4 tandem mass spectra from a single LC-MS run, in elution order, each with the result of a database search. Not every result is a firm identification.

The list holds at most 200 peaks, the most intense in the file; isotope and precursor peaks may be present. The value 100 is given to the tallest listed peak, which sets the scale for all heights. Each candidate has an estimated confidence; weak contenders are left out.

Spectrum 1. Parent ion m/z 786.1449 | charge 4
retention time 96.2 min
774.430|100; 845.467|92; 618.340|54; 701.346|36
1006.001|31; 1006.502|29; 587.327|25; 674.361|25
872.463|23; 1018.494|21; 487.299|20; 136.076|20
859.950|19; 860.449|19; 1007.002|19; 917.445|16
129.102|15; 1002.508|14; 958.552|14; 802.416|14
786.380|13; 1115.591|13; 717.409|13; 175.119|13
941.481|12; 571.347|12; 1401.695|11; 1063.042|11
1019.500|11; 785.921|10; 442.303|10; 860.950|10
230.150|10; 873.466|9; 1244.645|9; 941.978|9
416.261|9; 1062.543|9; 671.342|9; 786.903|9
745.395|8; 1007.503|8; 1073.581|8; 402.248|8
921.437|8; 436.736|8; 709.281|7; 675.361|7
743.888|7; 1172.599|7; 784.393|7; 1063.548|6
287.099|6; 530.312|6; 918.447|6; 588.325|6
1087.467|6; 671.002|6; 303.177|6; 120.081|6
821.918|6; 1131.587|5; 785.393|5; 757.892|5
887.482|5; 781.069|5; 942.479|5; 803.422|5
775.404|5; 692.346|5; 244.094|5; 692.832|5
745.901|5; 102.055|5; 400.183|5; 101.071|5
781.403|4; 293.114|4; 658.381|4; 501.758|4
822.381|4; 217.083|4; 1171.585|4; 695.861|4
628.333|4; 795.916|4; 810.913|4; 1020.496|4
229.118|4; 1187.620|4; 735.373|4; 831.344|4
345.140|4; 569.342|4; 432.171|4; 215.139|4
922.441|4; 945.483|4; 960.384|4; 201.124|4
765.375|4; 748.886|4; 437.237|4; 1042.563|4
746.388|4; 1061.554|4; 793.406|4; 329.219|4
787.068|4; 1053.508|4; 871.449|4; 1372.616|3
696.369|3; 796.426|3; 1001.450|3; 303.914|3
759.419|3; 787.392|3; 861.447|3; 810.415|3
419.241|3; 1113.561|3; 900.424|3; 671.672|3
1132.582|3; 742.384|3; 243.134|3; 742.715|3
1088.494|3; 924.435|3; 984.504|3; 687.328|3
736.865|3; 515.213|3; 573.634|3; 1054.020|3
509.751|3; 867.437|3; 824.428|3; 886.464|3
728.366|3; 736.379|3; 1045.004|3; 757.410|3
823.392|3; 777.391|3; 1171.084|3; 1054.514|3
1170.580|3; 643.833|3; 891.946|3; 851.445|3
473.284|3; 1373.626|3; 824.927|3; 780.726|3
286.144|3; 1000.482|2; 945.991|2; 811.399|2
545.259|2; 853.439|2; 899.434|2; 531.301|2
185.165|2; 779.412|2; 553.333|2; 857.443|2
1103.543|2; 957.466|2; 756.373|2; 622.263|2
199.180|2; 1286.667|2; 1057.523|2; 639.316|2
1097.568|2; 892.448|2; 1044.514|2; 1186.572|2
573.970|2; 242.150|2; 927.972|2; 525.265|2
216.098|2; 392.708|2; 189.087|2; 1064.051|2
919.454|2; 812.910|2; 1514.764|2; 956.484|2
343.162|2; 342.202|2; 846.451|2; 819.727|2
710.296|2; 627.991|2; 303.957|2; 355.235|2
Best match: C[Pyro-carbamidomethyl]LREEIHKDLLVTGAYEITDQSGGAGGLR (0.65); or something unlisted (0.35)
Labelled peaks: {"1006.001": "b17^2", "1006.502": "b17^2+i", "587.327": "y7", "674.361": "y8", "1018.494": "y11", "136.076": "Y immonium", "859.950": "b15^2", "860.449": "b15^2+i", "1007.002": "b17^2+2i", "917.445": "y10", "802.416": "y9", "175.119": "y1", "941.481": "b16^2", "1063.042": "b18^2+i", "1019.500": "y11+i", "860.950": "b15^2+2i", "941.978": "b16^2+i", "1062.543": "b18^2", "671.342": "b17^3+i", "745.395": "b12^2", "1007.503": "b17^2+3i", "402.248": "y4", "921.437": "b7", "675.361": "y8+i", "1063.548": "b18^2+2i", "530.312": "y6", "918.447": "y10+i", "671.002": "b17^3", "1131.587": "y12", "942.479": "b16^2+2i", "803.422": "y9+i", "745.901": "b12^2+i", "102.055": "E immonium", "101.071": "Q immonium", "1171.585": "b20^2+2i", "695.861": "b11^2", "795.916": "b13^2", "1020.496": "y11+2i", "345.140": "internal TDQ", "432.171": "internal TDQS", "922.441": "b7+i", "696.369": "b11^2+i", "861.447": "b15^2+3i", "1113.561": "y12-H2O", "900.424": "y10-NH3", "671.672": "b17^3+2i", "1132.582": "y12+i", "742.384": "b19^3", "742.715": "b19^3+i", "573.634": "b15^3", "509.751": "y11^2", "824.428": "b14^2", "1171.084": "b20^2+i", "1170.580": "b20^2", "851.445": "b15-NH3^2", "473.284": "y5", "824.927": "b14^2+i", "780.726": "b20^3", "1000.482": "y11-H2O", "899.434": "y10-H2O", "639.316": "b10^2", "573.970": "b15^3+i", "525.265": "b8^2", "392.708": "y9-H2O^2", "1064.051": "b18^2+3i", "919.454": "y10+2i", "342.202": "internal DLL", "627.991": "b16^3"}

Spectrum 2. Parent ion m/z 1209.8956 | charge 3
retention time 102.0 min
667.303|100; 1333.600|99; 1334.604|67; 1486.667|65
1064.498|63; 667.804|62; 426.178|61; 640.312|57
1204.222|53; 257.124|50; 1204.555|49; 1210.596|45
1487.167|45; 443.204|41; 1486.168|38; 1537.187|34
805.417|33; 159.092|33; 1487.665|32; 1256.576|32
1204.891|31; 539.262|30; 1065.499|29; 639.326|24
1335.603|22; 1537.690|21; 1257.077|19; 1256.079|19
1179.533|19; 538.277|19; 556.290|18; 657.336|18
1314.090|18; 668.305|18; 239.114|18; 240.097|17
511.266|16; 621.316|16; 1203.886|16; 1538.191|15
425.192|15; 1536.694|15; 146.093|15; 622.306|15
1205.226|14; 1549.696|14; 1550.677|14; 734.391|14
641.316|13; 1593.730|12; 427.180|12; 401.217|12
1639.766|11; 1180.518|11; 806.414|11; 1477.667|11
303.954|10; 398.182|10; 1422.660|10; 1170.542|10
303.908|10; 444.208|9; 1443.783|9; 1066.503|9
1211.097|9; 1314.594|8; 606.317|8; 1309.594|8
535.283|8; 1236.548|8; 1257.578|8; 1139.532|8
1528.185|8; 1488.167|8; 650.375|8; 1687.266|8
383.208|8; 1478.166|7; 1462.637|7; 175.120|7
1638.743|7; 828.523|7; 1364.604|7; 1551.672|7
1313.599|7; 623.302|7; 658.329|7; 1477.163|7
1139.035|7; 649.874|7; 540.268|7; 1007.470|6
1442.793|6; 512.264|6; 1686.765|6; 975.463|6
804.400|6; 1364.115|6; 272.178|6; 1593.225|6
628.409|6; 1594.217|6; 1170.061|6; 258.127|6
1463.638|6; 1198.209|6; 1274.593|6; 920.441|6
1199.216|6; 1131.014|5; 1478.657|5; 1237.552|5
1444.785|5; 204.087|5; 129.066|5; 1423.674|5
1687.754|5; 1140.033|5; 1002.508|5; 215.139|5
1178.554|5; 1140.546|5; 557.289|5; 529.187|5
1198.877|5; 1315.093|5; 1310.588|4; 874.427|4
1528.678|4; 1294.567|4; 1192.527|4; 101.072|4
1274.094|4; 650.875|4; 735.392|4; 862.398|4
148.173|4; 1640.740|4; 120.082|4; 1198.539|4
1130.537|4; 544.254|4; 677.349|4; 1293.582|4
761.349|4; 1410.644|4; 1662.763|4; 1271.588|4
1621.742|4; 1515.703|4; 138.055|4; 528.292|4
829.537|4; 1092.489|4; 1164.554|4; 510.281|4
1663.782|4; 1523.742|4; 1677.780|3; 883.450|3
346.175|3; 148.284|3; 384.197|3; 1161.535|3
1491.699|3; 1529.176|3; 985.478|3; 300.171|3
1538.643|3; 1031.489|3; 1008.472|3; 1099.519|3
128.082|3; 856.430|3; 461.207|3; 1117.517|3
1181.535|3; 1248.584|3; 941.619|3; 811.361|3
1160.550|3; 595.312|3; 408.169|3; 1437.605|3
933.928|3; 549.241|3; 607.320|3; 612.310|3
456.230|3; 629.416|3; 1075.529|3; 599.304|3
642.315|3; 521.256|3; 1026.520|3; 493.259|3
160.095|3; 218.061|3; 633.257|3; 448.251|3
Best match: QQWITPFTNGDKIGC[Carbamidomethyl]FALSEPGN[Deamidated]GSDAGAASTTAR via the M+1 peak (0.90)
Modifications: carbamidomethylation on C15 and deamidation on N23
Formula: C155H236N44O55S
Taxon: Mus musculus
Labelled peaks: {"667.303": "y15^2", "1333.600": "y15", "1334.604": "y15+i", "1064.498": "y12", "667.804": "y15^2+i", "426.178": "b3-NH3", "640.312": "b5-NH3", "1204.222": "parent-NH3^3+i", "257.124": "b2", "1204.555": "parent-NH3^3+2i", "443.204": "b3", "805.417": "y9", "159.092": "W immonium", "1256.576": "y26^2+i", "1204.891": "parent-NH3^3+3i", "539.262": "b4-NH3", "1065.499": "y12+i", "639.326": "b5-H2O", "1335.603": "y15+2i", "1257.077": "y26^2+2i", "1256.079": "y26^2", "1179.533": "y13", "538.277": "b4-H2O", "556.290": "b4", "657.336": "b5", "668.305": "y15^2+2i", "239.114": "b2-H2O", "240.097": "b2-NH3", "1203.886": "parent-NH3^3", "425.192": "b3-H2O", "1549.696": "y17", "734.391": "y8", "641.316": "b5-NH3+i", "427.180": "b3-NH3+i", "401.217": "internal WIT", "806.414": "y9+i", "1477.667": "y30-NH3^2+i", "444.208": "b3+i", "1066.503": "y12+2i", "606.317": "y6", "535.283": "y5", "1236.548": "y14", "1257.578": "y26^2+3i", "1139.532": "b20-NH3^2+i", "383.208": "internal WIT-H2O", "1478.166": "y30-NH3^2+2i", "1462.637": "y16", "175.120": "y1", "1477.163": "y30-NH3^2", "1139.035": "b20-NH3^2", "540.268": "b4-NH3+i", "1007.470": "y11", "272.178": "internal WI-CO", "1170.061": "y24^2", "258.127": "b2+i", "1463.638": "y16+i", "920.441": "y10", "1478.657": "y30-NH3^2+3i", "1237.552": "y14+i", "129.066": "internal AG", "1140.033": "b20-NH3^2+2i", "1002.508": "b8", "215.139": "internal IT", "557.289": "b4+i", "529.187": "internal PGN[Deamidated]GSD", "101.072": "a1", "735.392": "y8+i", "1640.740": "b32^2", "120.082": "F immonium", "677.349": "y7", "1662.763": "y18", "1271.588": "b11-NH3", "528.292": "a4", "883.450": "b7-H2O", "346.175": "internal TPF", "985.478": "b8-NH3", "300.171": "internal WI", "1008.472": "y11+i", "1099.519": "b9-NH3", "607.320": "y6+i", "642.315": "b5-NH3+2i", "160.095": "W immonium+i", "218.061": "internal GC[Carbamidomethyl]", "448.251": "y4"}

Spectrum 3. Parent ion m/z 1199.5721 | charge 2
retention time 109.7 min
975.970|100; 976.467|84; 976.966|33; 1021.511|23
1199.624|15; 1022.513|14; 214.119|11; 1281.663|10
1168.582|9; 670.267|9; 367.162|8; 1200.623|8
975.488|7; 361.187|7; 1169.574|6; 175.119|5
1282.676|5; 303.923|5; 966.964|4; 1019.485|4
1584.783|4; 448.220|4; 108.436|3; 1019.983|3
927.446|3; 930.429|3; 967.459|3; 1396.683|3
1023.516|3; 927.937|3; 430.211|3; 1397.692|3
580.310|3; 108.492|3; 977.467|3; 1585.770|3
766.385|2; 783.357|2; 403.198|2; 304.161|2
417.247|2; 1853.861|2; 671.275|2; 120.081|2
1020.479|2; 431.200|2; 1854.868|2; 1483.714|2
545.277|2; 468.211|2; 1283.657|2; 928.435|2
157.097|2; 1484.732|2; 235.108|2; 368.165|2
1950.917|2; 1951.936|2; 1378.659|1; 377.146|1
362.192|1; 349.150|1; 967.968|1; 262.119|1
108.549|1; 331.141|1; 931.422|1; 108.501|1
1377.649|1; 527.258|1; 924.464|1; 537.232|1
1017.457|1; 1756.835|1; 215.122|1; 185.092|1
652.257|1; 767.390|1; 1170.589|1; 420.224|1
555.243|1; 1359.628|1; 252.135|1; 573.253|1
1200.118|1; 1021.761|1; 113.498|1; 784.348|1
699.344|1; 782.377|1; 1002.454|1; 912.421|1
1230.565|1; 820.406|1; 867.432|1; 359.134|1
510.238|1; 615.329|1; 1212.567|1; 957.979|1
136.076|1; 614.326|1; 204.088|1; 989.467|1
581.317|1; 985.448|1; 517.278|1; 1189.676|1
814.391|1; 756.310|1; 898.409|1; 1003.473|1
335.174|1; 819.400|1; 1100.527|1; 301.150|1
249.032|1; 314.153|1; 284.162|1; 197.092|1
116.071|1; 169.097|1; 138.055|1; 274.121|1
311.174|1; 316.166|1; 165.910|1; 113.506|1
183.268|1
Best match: VNFSPPGDTSN[Deamidated]LFPGTWYLER (0.99)
Modifications: deamidation on N11
Formula: C111H156N26O34
Taxon: Mus musculus
Labelled peaks: {"975.970": "y17^2", "976.467": "y17^2+i", "976.966": "y17^2+2i", "1021.511": "y8", "1022.513": "y8+i", "214.119": "b2", "1281.663": "y10", "1168.582": "y9", "367.162": "internal PPGD", "361.187": "b3", "175.119": "y1", "1282.676": "y10+i", "966.964": "y17-H2O^2", "1019.485": "y18^2", "1584.783": "y13", "448.220": "b4", "1019.983": "y18^2+i", "927.446": "y16^2", "967.459": "y17-H2O^2+i", "1396.683": "y11", "1023.516": "y8+2i", "430.211": "b4-H2O", "1397.692": "y11+i", "580.310": "y4", "977.467": "y17^2+3i", "766.385": "y5", "403.198": "internal FPGT", "304.161": "y2", "417.247": "y3", "1853.861": "y16", "120.081": "F immonium", "1020.479": "y18^2+2i", "431.200": "b4-NH3", "1854.868": "y16+i", "1483.714": "y12", "545.277": "b5", "468.211": "internal PPGDT", "157.097": "internal SP-CO", "235.108": "internal FS", "368.165": "internal PPGD+i", "1950.917": "y17", "1951.936": "y17+i", "1378.659": "y11-H2O", "362.192": "b3+i", "349.150": "internal NFS", "967.968": "y17-H2O^2+2i", "262.119": "internal NF", "331.141": "internal NFS-H2O", "1377.649": "b13", "527.258": "b5-H2O", "924.464": "y7", "1756.835": "y15", "215.122": "b2+i", "185.092": "internal SP", "767.390": "y5+i", "420.224": "a4", "555.243": "internal PPGDTS", "1359.628": "b13-H2O", "252.135": "internal PPG", "699.344": "b7", "1002.454": "b10", "1230.565": "b12", "867.432": "y6", "1212.567": "b12-H2O", "136.076": "Y immonium", "581.317": "y4+i", "985.448": "b10-NH3", "517.278": "a5", "814.391": "b8", "898.409": "b9-NH3", "197.092": "b2-NH3"}

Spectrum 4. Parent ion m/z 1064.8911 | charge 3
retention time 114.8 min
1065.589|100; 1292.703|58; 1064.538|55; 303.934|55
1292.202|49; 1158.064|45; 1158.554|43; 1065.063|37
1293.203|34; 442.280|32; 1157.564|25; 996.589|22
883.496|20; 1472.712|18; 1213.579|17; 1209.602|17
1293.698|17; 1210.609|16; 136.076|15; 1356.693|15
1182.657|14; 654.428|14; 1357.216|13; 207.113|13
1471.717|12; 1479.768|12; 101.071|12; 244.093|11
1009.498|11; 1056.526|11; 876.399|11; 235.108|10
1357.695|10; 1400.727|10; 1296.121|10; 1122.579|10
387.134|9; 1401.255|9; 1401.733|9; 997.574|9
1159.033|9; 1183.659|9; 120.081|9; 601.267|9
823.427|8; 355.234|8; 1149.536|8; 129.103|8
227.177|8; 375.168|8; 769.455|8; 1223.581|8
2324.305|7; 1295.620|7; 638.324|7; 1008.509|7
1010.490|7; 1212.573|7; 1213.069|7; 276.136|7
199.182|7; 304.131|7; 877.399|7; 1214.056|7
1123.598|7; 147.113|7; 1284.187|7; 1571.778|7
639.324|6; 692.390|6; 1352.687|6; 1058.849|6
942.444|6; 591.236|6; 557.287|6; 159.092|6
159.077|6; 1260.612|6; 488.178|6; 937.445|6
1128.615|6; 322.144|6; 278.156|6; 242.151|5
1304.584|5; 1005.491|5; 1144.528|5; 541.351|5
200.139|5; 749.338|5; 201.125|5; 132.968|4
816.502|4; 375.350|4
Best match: YASASEPTEIYRTELQGLWINDIVPIGR via the M+1 peak (0.90)
Modifications: none
Formula: C144H223N37O45
Taxon: Mus musculus
Labelled peaks: {"1292.703": "y22^2+i", "1292.202": "y22^2", "1293.203": "y22^2+2i", "442.280": "y4", "996.589": "y9", "883.496": "y8", "1293.698": "y22^2+3i", "136.076": "Y immonium", "1182.657": "y10", "654.428": "y6", "207.113": "a2", "101.071": "Q immonium", "235.108": "b2", "1183.659": "y10+i", "375.168": "b4-H2O", "769.455": "y7", "304.131": "b3-H2O", "591.236": "b6-H2O", "159.092": "W immonium", "1260.612": "b22-H2O^2", "1128.615": "y19^2", "322.144": "b3", "1005.491": "b18^2", "541.351": "y5"}

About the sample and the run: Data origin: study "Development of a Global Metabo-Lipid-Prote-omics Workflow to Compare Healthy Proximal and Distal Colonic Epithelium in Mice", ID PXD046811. Sample origin: Mus musculus. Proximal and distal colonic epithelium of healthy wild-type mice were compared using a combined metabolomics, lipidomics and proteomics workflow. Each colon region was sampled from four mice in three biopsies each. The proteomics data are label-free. Recorded for this sample: genotype: wild type; health: healthy. Protein cleavage by trypsin. Mass spectrometer Q Exactive HF-X, fragmentation HCD.